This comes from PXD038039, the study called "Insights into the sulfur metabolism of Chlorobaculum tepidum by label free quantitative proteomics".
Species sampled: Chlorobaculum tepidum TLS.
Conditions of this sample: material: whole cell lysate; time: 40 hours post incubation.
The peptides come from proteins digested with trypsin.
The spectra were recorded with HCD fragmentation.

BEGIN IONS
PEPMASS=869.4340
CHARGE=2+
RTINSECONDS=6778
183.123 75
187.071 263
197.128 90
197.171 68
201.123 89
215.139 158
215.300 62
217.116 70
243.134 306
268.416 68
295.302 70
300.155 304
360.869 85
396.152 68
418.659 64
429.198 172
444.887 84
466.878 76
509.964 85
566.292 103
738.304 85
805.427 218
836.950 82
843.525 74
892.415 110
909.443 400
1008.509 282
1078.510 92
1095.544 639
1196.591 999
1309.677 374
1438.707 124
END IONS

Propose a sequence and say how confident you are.
GELEITSVNQTYLDR
Match confidence: near certain, 99%
Other contenders: none in contention

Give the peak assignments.
187.071 (b2), 197.128 (int. IT-H2O), 215.139 (int. IT), 243.134 (int. EL), 300.155 (b3), 429.198 (b4), 566.292 (y4), 892.415 (y7-NH3), 909.443 (y7), 1008.509 (y8), 1078.510 (y9-NH3), 1095.544 (y9), 1196.591 (y10), 1309.677 (y11), 1438.707 (y12)

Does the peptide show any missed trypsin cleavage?
Count: 0.

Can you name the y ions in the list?
y4, y7, y8, y9, y10, y11 and y12.

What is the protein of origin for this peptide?
Glucose-1-phosphate thymidylyltransferase (rfbA, Q8KFM1), residues 196 to 210.

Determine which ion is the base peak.
The peak at m/z 1196.591 comes from y10, that is, the last 10 residues (TSVNQTYLDR), charge 1+.